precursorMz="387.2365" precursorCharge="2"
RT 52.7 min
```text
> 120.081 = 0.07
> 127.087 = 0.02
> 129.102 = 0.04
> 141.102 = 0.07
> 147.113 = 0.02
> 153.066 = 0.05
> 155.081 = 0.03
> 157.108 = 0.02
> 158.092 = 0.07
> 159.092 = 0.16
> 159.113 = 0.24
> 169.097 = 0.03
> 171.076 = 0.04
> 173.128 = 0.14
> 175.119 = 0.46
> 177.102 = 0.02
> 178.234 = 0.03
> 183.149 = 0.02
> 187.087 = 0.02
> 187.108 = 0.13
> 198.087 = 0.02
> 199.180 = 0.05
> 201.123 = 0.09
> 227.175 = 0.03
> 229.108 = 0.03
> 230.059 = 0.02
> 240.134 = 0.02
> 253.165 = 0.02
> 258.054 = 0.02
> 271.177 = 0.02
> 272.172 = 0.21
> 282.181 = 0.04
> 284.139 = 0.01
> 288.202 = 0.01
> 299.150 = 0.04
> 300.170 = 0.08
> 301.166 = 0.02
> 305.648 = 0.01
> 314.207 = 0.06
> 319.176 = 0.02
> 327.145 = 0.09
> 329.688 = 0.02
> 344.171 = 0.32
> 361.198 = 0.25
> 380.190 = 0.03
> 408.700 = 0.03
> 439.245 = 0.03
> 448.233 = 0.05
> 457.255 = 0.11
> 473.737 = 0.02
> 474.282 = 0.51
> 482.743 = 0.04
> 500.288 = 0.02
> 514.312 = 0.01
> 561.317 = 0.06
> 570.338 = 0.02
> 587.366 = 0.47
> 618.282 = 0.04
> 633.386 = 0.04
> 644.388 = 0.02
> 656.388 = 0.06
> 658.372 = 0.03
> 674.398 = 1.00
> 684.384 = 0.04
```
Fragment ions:
129.102  y1-H2O
147.113  y1
159.113  a2
169.097  b2-H2O
187.108  b2
439.245  b4-H2O
457.255  b4
570.338  b5
587.366  y5
656.388  y6-H2O
674.398  y6
Possible peptides:
1. VSRNLGK	about even, 60%
2. VSLKGNR	less likely, 10%
The evidence is split between these peptides.
Measured neutral mass: 772.458 Da

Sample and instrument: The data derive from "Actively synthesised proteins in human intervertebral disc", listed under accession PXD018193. Sample from Homo sapiens. Proteins were digested with trypsin. Mass spectrometer Orbitrap Fusion Lumos, fragmentation HCD.